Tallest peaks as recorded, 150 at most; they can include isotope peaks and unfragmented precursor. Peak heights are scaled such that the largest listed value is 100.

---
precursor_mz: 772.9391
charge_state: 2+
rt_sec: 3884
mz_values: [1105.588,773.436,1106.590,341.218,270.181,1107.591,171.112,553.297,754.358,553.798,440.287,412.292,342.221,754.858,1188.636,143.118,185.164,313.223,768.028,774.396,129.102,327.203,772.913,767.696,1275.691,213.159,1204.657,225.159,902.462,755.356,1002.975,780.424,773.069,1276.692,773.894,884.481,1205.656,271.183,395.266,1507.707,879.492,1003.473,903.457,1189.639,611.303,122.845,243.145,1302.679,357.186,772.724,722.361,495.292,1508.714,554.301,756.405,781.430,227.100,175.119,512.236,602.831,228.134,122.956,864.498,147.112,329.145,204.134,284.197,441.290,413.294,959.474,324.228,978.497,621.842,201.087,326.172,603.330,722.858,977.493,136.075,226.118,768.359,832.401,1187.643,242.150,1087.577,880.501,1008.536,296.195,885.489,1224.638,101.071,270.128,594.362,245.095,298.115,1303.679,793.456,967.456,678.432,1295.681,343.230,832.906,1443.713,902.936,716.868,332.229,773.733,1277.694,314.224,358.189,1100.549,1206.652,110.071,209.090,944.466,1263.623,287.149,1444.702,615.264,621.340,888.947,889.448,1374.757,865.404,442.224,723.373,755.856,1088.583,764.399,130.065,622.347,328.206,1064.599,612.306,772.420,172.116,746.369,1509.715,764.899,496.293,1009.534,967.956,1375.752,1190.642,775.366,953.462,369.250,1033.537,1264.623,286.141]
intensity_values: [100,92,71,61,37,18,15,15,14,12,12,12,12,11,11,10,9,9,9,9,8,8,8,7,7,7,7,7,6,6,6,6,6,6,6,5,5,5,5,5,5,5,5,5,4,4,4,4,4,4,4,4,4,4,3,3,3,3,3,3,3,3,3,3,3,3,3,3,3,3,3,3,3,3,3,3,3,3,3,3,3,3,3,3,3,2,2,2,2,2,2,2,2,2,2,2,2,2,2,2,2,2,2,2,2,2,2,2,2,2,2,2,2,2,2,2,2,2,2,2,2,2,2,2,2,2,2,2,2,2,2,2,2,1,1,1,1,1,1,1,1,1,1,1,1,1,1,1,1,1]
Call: GIVAVPEVGEVYKGK
Posterior probability: 0.99
Chemical formula: C71H117N17O21; Monoisotopic mass: 1543.8610 Da; Precursor error: +1.7 ppm; Share of listed intensity explained: 55%; Bond coverage: 12 of 14; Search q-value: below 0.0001; Neutral mass: 1543.864 Da
Peak identities: 129.102 [y(1)-H2O] | 136.075 [Imm-Y] | 143.118 [a(2)] | 147.112 [y(1)] | 171.112 [b(2)] | 172.116 [b(2) isotope] | 204.134 [y(2)] | 209.090 [PE-H2O internal] | 227.100 [PE internal] | 270.181 [b(3)] | 271.183 [b(3) isotope] | 286.141 [EVG internal] | 313.223 [a(4)] | 314.224 [a(4) isotope] | 326.172 [VPE internal] | 332.229 [y(3)] | 341.218 [b(4)] | 342.221 [b(4) isotope] | 412.292 [a(5)] | 413.294 [a(5) isotope] | 440.287 [b(5)] | 441.290 [b(5) isotope] | 495.292 [y(4)] | 496.293 [y(4) isotope] | 512.236 [PEVGE internal] | 553.297 [y(10)++] | 553.798 [y(10)++ isotope] | 554.301 [y(10)++ 2nd isotope] | 594.362 [y(5)] | 602.831 [y(11)++] | 603.330 [y(11)++ isotope] | 611.303 [PEVGEV internal] | 612.306 [PEVGEV internal isotope] | 780.424 [y(7)] | 781.430 [y(7) isotope] | 879.492 [y(8)] | 880.501 [y(8) isotope] | 1008.536 [y(9)] | 1009.534 [y(9) isotope] | 1087.577 [y(10)-H2O] | 1088.583 [y(10)-H2O isotope] | 1105.588 [y(10)] | 1106.590 [y(10) isotope] | 1107.591 [y(10) 2nd isotope] | 1204.657 [y(11)] | 1205.656 [y(11) isotope] | 1206.652 [y(11) 2nd isotope] | 1275.691 [y(12)] | 1276.692 [y(12) isotope] | 1277.694 [y(12) 2nd isotope] | 1374.757 [y(13)] | 1375.752 [y(13) isotope]
Likely co-fragmented peptide: VLAEQIGVPM(+15.99)YSEPDSKNPVK (3+), giving 213.159 [b(2)] | 284.197 [b(3)] | 884.481 [y(8)] | 1100.549 [y(10)] | 1263.623 [y(11)] | 1507.707 [y(13)]

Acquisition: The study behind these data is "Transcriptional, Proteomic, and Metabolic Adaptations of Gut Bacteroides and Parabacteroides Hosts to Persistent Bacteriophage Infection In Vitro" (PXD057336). Pellets and lyophilized supernatants were lysed in SDS/TEAB, reduced with DTT, alkylated with IAA and trypsin-digested on S-Trap columns. 1D nanoLC-MS/MS ran on a 75 cm C18 column with a 140 min gradient on an Orbitrap Exploris 480, top-15 DDA. Digested with trypsin. The mass spectrometer used was Orbitrap Exploris 480, with HCD as the fragmentation method.